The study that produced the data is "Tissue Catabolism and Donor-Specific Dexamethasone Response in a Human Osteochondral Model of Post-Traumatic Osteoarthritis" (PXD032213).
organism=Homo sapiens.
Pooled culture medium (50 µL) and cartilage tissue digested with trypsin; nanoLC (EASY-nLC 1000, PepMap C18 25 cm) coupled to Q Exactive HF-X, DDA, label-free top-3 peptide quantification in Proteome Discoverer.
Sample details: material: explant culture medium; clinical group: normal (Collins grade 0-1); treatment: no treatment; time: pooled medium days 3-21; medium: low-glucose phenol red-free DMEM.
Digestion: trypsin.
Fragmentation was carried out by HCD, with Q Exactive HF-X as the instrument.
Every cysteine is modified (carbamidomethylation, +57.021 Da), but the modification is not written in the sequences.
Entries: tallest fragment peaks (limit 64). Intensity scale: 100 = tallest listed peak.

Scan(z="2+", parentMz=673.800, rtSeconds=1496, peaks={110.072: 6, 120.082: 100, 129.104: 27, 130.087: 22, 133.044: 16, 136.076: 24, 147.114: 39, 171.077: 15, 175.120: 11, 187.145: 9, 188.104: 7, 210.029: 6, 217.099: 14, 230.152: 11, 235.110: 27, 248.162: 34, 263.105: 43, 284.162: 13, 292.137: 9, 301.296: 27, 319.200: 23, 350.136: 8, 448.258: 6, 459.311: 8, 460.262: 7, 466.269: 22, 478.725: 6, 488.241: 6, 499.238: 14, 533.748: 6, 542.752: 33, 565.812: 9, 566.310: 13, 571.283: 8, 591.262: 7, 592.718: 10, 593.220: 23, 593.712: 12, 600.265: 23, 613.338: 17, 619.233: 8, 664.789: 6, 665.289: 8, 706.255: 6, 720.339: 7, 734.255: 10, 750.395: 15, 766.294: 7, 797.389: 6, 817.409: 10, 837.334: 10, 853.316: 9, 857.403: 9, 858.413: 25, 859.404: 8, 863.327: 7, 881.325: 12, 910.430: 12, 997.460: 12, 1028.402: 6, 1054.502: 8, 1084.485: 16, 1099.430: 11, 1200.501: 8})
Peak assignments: 147.114: y1+ +K | 248.162: y2+ +T | 319.200: y3+ +A | 466.269: y4+ +F | 613.338: y5+ +F | 750.395: y6+ +H | 910.430: y7+ +C | 997.460: y8+ +S | 499.238: y8++ | 1084.485: y9+ +S | 542.752: y9++ | 600.265: y10++ +D | 263.105: b2+ +FD | 350.136: b3+ +S | 734.255: b6+ +SCH | 881.325: b7+ +F | 1028.402: b8+ +F | 1099.430: b9+ +A | 1200.501: b10+ +T | 129.104: y1-H2O+ | 130.087: y1-NH3+ | 230.152: y2-H2O+ | 448.258: y4-H2O+ | 533.748: y9-H2O++ | 591.262: y10-H2O++ | 863.327: b7-H2O+ | 235.110: a2+ | 664.789: precursor-H2O++ | 665.289: precursor-NH3++ | 110.072: H immonium | 120.082: F immonium | 133.044: C(cam) immonium
Potential peptides:
1. FDSSCHFFATK	99%
Mods: only the fixed ones
Monoisotopic mass: 1345.5761 Da
Explained intensity: 63%
Bond coverage: 10 of 10
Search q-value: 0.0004
Peptide ends: one end was not made by the enzyme
Order not shown by the fragments: none